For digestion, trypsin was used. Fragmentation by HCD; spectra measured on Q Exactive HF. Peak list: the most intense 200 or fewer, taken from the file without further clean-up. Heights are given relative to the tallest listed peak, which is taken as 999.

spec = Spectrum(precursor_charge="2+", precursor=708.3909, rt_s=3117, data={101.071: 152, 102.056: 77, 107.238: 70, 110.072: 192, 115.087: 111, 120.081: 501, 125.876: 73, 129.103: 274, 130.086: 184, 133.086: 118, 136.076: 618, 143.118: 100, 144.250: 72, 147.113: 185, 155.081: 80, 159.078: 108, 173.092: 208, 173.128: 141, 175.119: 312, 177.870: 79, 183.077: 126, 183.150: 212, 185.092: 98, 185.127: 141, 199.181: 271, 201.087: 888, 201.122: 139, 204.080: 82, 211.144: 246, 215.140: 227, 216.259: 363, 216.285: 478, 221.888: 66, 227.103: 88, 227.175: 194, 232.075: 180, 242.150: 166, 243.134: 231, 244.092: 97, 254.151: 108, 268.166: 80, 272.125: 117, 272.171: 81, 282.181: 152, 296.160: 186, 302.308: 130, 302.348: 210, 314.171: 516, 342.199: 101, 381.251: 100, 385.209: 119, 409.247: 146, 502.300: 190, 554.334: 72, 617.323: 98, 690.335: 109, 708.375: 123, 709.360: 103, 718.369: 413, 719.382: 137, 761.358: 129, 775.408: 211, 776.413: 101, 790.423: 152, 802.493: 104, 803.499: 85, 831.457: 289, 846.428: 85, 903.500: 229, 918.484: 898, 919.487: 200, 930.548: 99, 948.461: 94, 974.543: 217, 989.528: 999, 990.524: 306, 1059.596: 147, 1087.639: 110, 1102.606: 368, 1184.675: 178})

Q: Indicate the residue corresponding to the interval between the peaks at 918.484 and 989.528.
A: Observed 71.044, residue mass 71.037, matched to alanine (A).

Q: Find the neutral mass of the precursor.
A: 1414.767 Da, obtained as 2 × (m/z − 1.00728).

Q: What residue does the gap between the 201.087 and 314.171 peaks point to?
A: That is a gap of 113.084, so it matches leucine or isoleucine (L/I) (residue mass 113.084).

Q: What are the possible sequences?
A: EALLASLTDDIVR
Confidence: 99%

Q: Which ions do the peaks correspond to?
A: a(1) at 102.056, a(2) at 173.092, y(1) at 175.119, b(2)-H2O at 183.077, b(2) at 201.087, b(3)-H2O at 296.160, b(3) at 314.171, b(4)-H2O at 409.247, y(4) at 502.300, y(5) at 617.323, y(6) at 718.369, y(7) at 831.457, y(8) at 918.484, y(8) 13C at 919.487, y(9) at 989.528, y(9) 13C at 990.524, y(10) at 1102.606

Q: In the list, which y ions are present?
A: y1, y4, y5, y6, y7, y8, y9 and y10.

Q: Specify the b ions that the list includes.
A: b2 and b3.